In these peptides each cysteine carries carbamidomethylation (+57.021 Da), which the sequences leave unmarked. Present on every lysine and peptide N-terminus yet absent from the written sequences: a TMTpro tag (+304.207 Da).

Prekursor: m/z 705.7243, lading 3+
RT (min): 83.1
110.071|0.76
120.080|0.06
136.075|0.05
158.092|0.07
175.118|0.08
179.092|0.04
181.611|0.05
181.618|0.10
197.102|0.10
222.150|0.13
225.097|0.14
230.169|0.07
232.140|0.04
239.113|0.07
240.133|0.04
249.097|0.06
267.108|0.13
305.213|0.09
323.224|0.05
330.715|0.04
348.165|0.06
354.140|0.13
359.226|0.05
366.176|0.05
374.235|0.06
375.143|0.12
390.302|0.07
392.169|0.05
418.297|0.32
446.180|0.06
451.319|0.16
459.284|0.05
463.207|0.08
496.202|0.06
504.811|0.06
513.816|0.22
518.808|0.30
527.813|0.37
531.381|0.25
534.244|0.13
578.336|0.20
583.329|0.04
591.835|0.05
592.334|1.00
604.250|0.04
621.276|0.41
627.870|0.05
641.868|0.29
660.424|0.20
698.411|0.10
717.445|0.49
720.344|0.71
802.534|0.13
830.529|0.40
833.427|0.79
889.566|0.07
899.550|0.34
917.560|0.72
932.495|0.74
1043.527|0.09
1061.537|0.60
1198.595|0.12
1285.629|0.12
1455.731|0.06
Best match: LIEGLSHEVIVSAACGR, 99%
Chemical formula: C85[13C]7H156N24[15N]2O28S
Precursor mass error: +1.5 ppm
Share of listed intensity explained: 87%
Backbone bonds with an ion: 16 of 16
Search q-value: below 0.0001
From protein: Protein RCC2 (RCC2, Q9P258)
Protein's organism: Homo sapiens
Neutral mass: 2114.151 Da
Order not shown by the fragments: none
Ion assignments: 110.071 is Imm-H; 158.092 is y(1)-NH3; 175.118 is y(1); 197.102 is SH-CO internal; 225.097 is SH internal; 232.140 is y(2); 239.113 is HE-CO internal; 249.097 is HE-H2O internal; 267.108 is HE internal; 305.213 is tag ion; 348.165 is HEV-H2O internal; 354.140 is SHE internal; 366.176 is HEV internal; 375.143 is y(3)-NH3; 390.302 is a(1); 392.169 is y(3); 418.297 is b(1); 446.180 is y(4)-NH3; 463.207 is y(4); 518.808 is b(7)-H2O^2+; 527.813 is b(7)^2+; 531.381 is b(2); 534.244 is y(5); 583.329 is b(8)-H2O^2+; 592.334 is b(8)^2+; 604.250 is y(6)-NH3; 621.276 is y(6); 641.868 is b(9)^2+; 660.424 is b(3); 698.411 is b(10)^2+; 717.445 is b(4); 720.344 is y(7); 802.534 is a(5); 830.529 is b(5); 833.427 is y(8); 889.566 is a(6); 899.550 is b(6)-H2O; 917.560 is b(6); 932.495 is y(9); 1043.527 is y(10)-H2O; 1061.537 is y(10); 1198.595 is y(11); 1285.629 is y(12); 1455.731 is y(14)

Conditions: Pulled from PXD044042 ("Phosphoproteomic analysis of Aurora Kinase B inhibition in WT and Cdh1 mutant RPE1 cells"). Derived from Homo sapiens. The peptides come from proteins digested with trypsin. Fragment spectra were generated by HCD and measured on Orbitrap Eclipse.